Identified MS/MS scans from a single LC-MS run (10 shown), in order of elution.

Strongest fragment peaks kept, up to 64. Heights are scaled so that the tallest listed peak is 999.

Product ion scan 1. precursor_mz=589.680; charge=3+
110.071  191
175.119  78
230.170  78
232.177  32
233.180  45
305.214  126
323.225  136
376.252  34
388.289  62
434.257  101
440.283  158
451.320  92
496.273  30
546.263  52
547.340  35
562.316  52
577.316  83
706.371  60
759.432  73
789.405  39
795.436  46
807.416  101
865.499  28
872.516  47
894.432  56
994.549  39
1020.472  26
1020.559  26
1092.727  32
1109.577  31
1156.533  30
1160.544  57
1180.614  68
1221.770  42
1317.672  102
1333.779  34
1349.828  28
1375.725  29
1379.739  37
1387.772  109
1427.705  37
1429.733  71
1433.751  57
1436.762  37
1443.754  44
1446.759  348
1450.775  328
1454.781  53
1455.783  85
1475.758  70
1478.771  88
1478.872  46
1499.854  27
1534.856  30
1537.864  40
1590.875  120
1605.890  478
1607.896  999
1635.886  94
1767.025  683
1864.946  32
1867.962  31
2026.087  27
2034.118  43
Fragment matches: 175.119 = y1 +R | 546.263 = y4 +QEN | 1333.779 = y8 | 434.257 = b1 +[TMTpro]-E | 547.340 = b2 +I | 1092.727 = b4 +LK[TMTpro] | 1221.770 = b5 +E | 1349.828 = b6 +Q | 1478.872 = b7 +E | 1767.025 = p | 305.214 = whole tag
Candidate sequences:
#1 [TMTpro]-EILK[TMTpro]EQENR	90%
Molecular formula: C64[13C]14H133N17[15N]4O24; Monoisotopic mass: 1766.0183 Da; Backbone bonds with an ion: 7 of 8; Precursor neutral mass: 1766.018 Da

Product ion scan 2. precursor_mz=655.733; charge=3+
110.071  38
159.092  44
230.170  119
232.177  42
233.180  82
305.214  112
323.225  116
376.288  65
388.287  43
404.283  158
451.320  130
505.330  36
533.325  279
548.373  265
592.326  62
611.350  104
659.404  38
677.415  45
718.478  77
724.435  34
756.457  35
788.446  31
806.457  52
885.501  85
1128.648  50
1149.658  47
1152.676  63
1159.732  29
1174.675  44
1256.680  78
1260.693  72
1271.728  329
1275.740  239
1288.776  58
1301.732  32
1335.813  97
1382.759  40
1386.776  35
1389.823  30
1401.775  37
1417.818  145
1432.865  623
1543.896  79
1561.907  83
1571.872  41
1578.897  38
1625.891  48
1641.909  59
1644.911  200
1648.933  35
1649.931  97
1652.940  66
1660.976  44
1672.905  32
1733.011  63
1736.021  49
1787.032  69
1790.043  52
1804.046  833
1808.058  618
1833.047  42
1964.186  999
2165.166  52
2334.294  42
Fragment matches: 451.320 = y1 +K[TMTpro] | 548.373 = y2 +P | 677.415 = y3 +E | 806.457 = y4 +E | 1335.813 = y6 +PK[TMTpro] | 1432.865 = y7 +P | 1561.907 = y8 +E | 404.283 = b1 +[TMTpro]-V | 533.325 = b2 +E | 1159.732 = b5 +PPK[TMTpro] | 1288.776 = b6 +E | 1417.818 = b7 +E | 659.404 = y3-H2O | 788.446 = y4-H2O | 1543.896 = y8-H2O | 376.288 = a1 | 505.330 = a2 | 1389.823 = a7 | 756.457 = EPPK[TMTpro] internal | 885.501 = PPK[TMTpro]EE internal | 305.214 = whole tag
Candidate sequences:
#1 [TMTpro]-VEPPK[TMTpro]EEPK[TMTpro]	99%
Molecular formula: C71[13C]21H152N14[15N]6O25; Monoisotopic mass: 1964.1764 Da; Backbone bonds with an ion: 7 of 8; Source protein: Heat shock 70 kDa protein 4 (Hspa4, O88600); Precursor neutral mass: 1964.177 Da

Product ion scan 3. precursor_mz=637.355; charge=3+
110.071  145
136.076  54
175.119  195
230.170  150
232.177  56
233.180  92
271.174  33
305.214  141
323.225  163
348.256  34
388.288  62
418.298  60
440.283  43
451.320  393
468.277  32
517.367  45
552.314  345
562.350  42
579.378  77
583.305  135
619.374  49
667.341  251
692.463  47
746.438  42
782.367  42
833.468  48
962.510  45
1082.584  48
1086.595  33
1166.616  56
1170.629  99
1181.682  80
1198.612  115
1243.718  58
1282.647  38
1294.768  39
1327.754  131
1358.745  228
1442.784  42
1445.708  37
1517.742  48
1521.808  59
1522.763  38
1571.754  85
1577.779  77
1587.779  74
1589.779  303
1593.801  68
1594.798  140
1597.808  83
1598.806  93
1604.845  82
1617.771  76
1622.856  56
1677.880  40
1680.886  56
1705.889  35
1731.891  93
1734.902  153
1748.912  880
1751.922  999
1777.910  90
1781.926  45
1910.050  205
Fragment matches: 175.119 = y1 +R | 552.314 = y4 +YTL | 667.341 = y5 +D | 782.367 = y6 +D | 1327.754 = y8 +IK[TMTpro] | 1442.784 = y9 +D | 468.277 = b1 +[TMTpro]-Y | 583.305 = b2 +D | 1243.718 = b5 +IK[TMTpro]D | 1358.745 = b6 +D | 1521.808 = b7 +Y | 1622.856 = b8 +T | 271.174 = y2-NH3 | 1604.845 = b8-H2O | 440.283 = a1 | 1910.050 = p | 136.076 = Imm-Y | 305.214 = whole tag
Candidate sequences:
#1 [TMTpro]-YDIK[TMTpro]DDYTLR	99%
Molecular formula: C74[13C]14H138N16[15N]4O26; Monoisotopic mass: 1909.0442 Da; Backbone bonds with an ion: 8 of 9; Source protein: Roundabout guidance receptor 2 (Robo2, A0ABK0LCL0); Precursor neutral mass: 1909.043 Da

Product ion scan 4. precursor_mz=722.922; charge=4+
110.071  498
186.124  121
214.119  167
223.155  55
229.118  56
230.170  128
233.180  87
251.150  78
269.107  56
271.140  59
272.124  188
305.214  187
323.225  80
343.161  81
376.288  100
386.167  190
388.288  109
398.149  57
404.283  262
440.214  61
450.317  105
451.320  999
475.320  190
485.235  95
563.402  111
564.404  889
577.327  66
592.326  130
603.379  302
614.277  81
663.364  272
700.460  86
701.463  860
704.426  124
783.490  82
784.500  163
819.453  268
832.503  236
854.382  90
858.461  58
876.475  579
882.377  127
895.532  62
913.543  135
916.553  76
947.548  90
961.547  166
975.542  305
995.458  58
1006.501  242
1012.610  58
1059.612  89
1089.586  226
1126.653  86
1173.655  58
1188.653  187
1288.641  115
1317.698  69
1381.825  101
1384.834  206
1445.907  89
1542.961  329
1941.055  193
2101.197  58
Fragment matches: 451.320 = y1 +K[TMTpro] | 916.553 = y5 | 1445.907 = y7 +PK[TMTpro] | 1542.961 = y8 +P | 592.326 = b3 +[TMTpro]-SEA | 663.364 = b4 +A | 1006.501 = b7 +LDD | 305.214 = whole tag
Candidate sequences:
#1 [TMTpro]-SEAALDDLQVPPK[TMTpro]PPDRK[TMTpro]	90%
Molecular formula: C110[13C]21H217N27[15N]6O38; Monoisotopic mass: 2887.6589 Da; Backbone bonds with an ion: 7 of 17; Precursor neutral mass: 2887.659 Da

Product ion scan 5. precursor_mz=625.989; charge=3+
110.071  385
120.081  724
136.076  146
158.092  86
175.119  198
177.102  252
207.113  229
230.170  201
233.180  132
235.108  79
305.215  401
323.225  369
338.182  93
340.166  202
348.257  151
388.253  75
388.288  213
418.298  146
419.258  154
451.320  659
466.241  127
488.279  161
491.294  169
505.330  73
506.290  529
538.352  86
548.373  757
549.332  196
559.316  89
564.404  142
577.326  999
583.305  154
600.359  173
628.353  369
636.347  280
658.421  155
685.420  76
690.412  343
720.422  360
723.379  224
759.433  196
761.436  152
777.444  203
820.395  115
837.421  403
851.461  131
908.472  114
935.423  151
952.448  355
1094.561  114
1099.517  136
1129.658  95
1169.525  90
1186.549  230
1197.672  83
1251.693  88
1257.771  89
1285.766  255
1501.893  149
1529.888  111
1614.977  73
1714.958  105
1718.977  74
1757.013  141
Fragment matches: 175.119 = y1 +R | 338.182 = y2 +Y | 466.241 = y3 +Q | 636.347 = y5 +GI | 723.379 = y6 +S | 837.421 = y7 +N | 952.448 = y8 +D | 1099.517 = y9 +F | 1186.549 = y10 +S | 419.258 = b1 +[TMTpro]-N | 506.290 = b2 +S | 577.326 = b3 +A | 690.412 = b4 +I | 777.444 = b5 +S | 158.092 = y1-NH3 | 820.395 = y7-NH3 | 935.423 = y8-NH3 | 1169.525 = y10-NH3 | 488.279 = b2-H2O | 559.316 = b3-H2O | 759.433 = b5-H2O | 549.332 = a3 | 207.113 = SF-CO internal | 235.108 = SF internal | 120.081 = Imm-F | 136.076 = Imm-Y | 305.215 = whole tag
Candidate sequences:
#1 [TMTpro]-NSAISFDNSGIQYR	99%
Molecular formula: C75[13C]7H127N21[15N]2O27; Monoisotopic mass: 1874.9447 Da; Backbone bonds with an ion: 12 of 13; Source protein: Gamma-aminobutyric acid receptor subunit beta-3 (Gabrb3, P63079); Precursor neutral mass: 1874.945 Da

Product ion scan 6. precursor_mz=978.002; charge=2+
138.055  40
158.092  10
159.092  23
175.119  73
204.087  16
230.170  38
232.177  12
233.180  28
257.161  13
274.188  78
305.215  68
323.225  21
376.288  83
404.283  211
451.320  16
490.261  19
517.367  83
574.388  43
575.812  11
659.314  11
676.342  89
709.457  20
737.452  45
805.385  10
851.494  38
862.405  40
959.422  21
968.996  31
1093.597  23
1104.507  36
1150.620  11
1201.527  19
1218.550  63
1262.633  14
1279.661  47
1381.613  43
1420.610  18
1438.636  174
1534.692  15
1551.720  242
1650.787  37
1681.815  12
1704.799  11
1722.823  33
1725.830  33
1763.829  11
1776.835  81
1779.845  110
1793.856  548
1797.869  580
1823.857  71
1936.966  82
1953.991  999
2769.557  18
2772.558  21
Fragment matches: 175.119 = y1 +R | 274.188 = y2 +V | 490.261 = y4 +SE | 676.342 = y5 +W | 805.385 = y6 +E | 862.405 = y7 +G | 1104.507 = y9 +QN | 1218.550 = y10 +N | 1381.613 = y11 +Y | 1438.636 = y12 +G | 1551.720 = y13 +L | 404.283 = b1 +[TMTpro]-V | 517.367 = b2 +L | 574.388 = b3 +G | 737.452 = b4 +Y | 851.494 = b5 +N | 1093.597 = b7 +QN | 1150.620 = b8 +G | 1279.661 = b9 +E | 1681.815 = b12 +WSE | 158.092 = y1-NH3 | 257.161 = y2-NH3 | 659.314 = y5-NH3 | 959.422 = y8-NH3 | 1201.527 = y10-NH3 | 1534.692 = y13-NH3 | 1262.633 = b9-NH3 | 376.288 = a1 | 709.457 = a4 | 968.996 = p-H2O(2+) | 159.092 = Imm-W | 305.215 = whole tag
Candidate sequences:
#1 [TMTpro]-VLGYNQNGEWSEVR	99%
Molecular formula: C80[13C]7H132N22[15N]2O27; Monoisotopic mass: 1953.9869 Da; Backbone bonds with an ion: 11 of 13; Source protein: Tyrosine-protein kinase (Abl2, F1M0N1); Precursor neutral mass: 1953.989 Da

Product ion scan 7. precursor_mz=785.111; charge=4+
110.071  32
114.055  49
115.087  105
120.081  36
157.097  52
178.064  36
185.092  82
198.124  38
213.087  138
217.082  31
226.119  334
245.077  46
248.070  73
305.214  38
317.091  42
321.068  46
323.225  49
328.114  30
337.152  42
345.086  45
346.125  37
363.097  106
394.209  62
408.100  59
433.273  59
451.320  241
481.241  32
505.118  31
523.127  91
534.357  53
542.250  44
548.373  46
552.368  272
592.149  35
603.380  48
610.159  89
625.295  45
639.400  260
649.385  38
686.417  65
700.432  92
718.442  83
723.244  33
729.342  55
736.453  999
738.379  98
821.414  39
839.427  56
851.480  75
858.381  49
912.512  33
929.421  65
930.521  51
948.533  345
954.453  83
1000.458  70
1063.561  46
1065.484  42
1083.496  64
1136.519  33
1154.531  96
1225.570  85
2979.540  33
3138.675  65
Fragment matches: 451.320 = y1 +K[TMTpro] | 552.368 = y2 +T | 639.400 = y3 +S | 736.453 = y4 +P | 851.480 = y5 +D | 948.533 = y6 +P | 1063.561 = y7 +D | 114.055 = b1 +[Acetyl]-A | 534.357 = y2-H2O | 718.442 = y4-H2O | 930.521 = y6-H2O | 157.097 = PS-CO internal | 185.092 = PS internal | 198.124 = PQ-CO internal | 213.087 = DP internal | 217.082 = TD internal | 226.119 = PQ internal | 245.077 = DE internal | 248.070 = SC[Carbamidomethyl] internal | 321.068 = C[Carbamidomethyl]C[Carbamidomethyl] internal | 328.114 = DPD internal | 345.086 = C[Carbamidomethyl]SD-H2O internal | 346.125 = TDE internal | 363.097 = C[Carbamidomethyl]SD internal | 394.209 = PQPA internal | 408.100 = SC[Carbamidomethyl]C[Carbamidomethyl] internal | 481.241 = PQPAS internal | 523.127 = C[Carbamidomethyl]C[Carbamidomethyl]SD internal | 305.214 = whole tag
Candidate sequences:
#1 [Acetyl]-AEPQPASSGLTDEAALSC[Carbamidomethyl]C[Carbamidomethyl]SDPDPSTK[TMTpro]	90%
Molecular formula: C122[13C]7H206N32[15N]2O52S2; Monoisotopic mass: 3136.4137 Da; Backbone bonds with an ion: 8 of 26; Source protein: Lactoylglutathione lyase (Glo1, Q6P7Q4); Precursor neutral mass: 3136.415 Da

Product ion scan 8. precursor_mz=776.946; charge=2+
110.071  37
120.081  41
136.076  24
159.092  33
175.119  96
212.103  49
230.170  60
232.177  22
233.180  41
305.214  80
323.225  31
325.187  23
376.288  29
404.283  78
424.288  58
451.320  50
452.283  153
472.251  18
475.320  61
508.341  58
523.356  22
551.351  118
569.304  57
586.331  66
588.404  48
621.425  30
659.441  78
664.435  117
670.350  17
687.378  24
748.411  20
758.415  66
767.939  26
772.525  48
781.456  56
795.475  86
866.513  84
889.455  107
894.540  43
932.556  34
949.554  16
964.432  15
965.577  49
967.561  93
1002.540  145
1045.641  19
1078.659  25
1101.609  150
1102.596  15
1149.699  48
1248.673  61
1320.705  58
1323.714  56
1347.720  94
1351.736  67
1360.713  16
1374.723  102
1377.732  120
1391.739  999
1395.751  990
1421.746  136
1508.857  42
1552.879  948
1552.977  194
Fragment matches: 175.119 = y1 +R | 586.331 = y5 | 687.378 = y6 +T | 758.415 = y7 +A | 889.455 = y8 +M | 1002.540 = y9 +L | 1101.609 = y10 +V | 452.283 = b1 +[TMTpro]-F | 551.351 = b2 +V | 664.435 = b3 +L | 795.475 = b4 +M | 866.513 = b5 +A | 967.561 = b6 +T | 472.251 = y4-NH3 | 569.304 = y5-NH3 | 670.350 = y6-NH3 | 949.554 = b6-H2O | 424.288 = a1 | 523.356 = a2 | 767.939 = p-H2O(2+) | 1552.879 = p | 325.187 = PNL internal | 120.081 = Imm-F | 305.214 = whole tag
Candidate sequences:
#1 [TMTpro]-FVLMATPNLSR	99%
Molecular formula: C64[13C]7H118N16[15N]2O18S; Monoisotopic mass: 1551.8768 Da; Backbone bonds with an ion: 7 of 10; Precursor neutral mass: 1551.877 Da

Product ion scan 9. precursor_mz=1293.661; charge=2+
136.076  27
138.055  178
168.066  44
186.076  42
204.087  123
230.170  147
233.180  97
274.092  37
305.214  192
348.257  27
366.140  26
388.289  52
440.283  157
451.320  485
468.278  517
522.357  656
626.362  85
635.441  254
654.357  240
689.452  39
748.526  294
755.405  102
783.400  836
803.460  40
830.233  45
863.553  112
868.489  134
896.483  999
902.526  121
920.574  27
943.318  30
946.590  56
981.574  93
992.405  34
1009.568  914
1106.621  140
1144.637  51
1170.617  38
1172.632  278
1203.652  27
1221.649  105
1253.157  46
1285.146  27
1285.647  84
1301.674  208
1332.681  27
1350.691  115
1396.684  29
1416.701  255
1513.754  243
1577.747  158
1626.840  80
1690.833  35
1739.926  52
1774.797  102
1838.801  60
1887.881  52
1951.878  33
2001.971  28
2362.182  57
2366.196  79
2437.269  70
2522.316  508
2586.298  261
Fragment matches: 451.320 = y1 +K[TMTpro] | 522.357 = y2 +A | 635.441 = y3 +I | 748.526 = y4 +L | 863.553 = y5 +D | 1170.617 = y7 +C[Carbamidomethyl]M[Oxidation] | 1285.647 = y8 +D | 1577.747 = y10 +YE | 1690.833 = y11 +I | 468.278 = b1 +[TMTpro]-Y | 654.357 = b2 +W | 783.400 = b3 +E | 896.483 = b4 +L | 1009.568 = b5 +I | 1172.632 = b6 +Y | 1301.674 = b7 +E | 1416.701 = b8 +D | 1838.801 = b11 +C[Carbamidomethyl]M[Oxidation]D | 1951.878 = b12 +L | 946.590 = y6-CH4SO | 1106.621 = y7-CH4SO | 1221.649 = y8-CH4SO | 1350.691 = y9-CH4SO | 1396.684 = y9-H2O | 1513.754 = y10-CH4SO | 1626.840 = y11-CH4SO | 1739.926 = y12-CH4SO | 1774.797 = b11-CH4SO | 1887.881 = b12-CH4SO | 440.283 = a1 | 626.362 = a2 | 755.405 = a3 | 868.489 = a4 | 981.574 = a5 | 1144.637 = a6 | 1285.146 = p-NH3(2+) | 2586.298 = p | 136.076 = Imm-Y | 305.214 = whole tag
Candidate sequences:
#1 [TMTpro]-YWELIYEDC[Carbamidomethyl]M[Oxidation]DLIAK[TMTpro]	99%
Molecular formula: C106[13C]14H182N20[15N]4O34S2; Monoisotopic mass: 2585.3043 Da; Backbone bonds with an ion: 13 of 14; Precursor neutral mass: 2585.307 Da

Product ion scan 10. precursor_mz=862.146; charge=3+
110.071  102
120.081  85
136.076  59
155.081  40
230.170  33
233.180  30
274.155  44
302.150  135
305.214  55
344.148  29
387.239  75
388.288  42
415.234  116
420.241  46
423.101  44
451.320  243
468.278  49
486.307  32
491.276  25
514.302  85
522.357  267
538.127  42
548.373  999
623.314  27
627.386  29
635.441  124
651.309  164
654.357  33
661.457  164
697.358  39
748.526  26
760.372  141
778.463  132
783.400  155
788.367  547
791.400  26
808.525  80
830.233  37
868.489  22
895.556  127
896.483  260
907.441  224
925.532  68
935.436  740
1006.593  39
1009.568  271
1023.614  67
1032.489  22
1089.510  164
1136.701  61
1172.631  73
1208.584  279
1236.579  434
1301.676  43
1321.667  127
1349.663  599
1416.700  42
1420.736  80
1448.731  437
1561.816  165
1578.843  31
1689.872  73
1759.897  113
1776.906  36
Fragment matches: 451.320 = y1 +K[TMTpro] | 548.373 = y2 +P | 661.457 = y3 +L | 808.525 = y4 +F | 895.556 = y5 +S | 1023.614 = y6 +Q | 1136.701 = y7 +L | 420.241 = b1 +[TMTpro]-D | 491.276 = b2 +A | 651.309 = b3 +C[Carbamidomethyl] | 788.367 = b4 +H | 935.436 = b5 +F | 1032.489 = b6 +P | 1089.510 = b7 +G | 1236.579 = b8 +F | 1349.663 = b9 +L | 1448.731 = b10 +V | 1561.816 = b11 +L | 1689.872 = b12 +Q | 1776.906 = b13 +S | 1006.593 = y6-NH3 | 623.314 = a3 | 760.372 = a4 | 907.441 = a5 | 1208.584 = a8 | 1321.667 = a9 | 1420.736 = a10 | 155.081 = PG internal | 302.150 = FPG internal | 415.234 = PGFL internal | 514.302 = PGFLV internal | 627.386 = PGFLVL internal | 110.071 = Imm-H | 120.081 = Imm-F | 305.214 = whole tag
Candidate sequences:
#1 [TMTpro]-DAC[Carbamidomethyl]HFPGFLVLQSFLPK[TMTpro]	99%
Molecular formula: C110[13C]14H188N24[15N]4O29S; Monoisotopic mass: 2583.4169 Da; Backbone bonds with an ion: 16 of 16; Precursor neutral mass: 2583.416 Da
Likely also present: [TMTpro]-YWELIYEDC[Carbamidomethyl]M[Oxidation]DLIAK[TMTpro] (3+, m/z 862.78): 522.357 = y2 | 635.441 = y3 | 654.357 = b2 | 748.526 = y4 | 783.400 = b3 | 896.483 = b4 | 1009.568 = b5 | 1172.631 = b6 | 1301.676 = b7 | 1416.700 = b8

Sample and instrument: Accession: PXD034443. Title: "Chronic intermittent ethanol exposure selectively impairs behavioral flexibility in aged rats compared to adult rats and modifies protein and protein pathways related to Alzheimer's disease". organism=Rattus norvegicus. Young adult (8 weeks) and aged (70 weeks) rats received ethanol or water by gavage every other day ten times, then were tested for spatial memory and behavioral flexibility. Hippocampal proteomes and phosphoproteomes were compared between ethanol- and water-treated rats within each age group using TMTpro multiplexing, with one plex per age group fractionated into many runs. Conditions of this sample: material: hippocampus; time: aged (70 weeks old at start); tmt mix: ethanol gavage and water gavage rats; fraction: 1. Peptides were generated by digestion with trypsin. MS used: Q Exactive HF.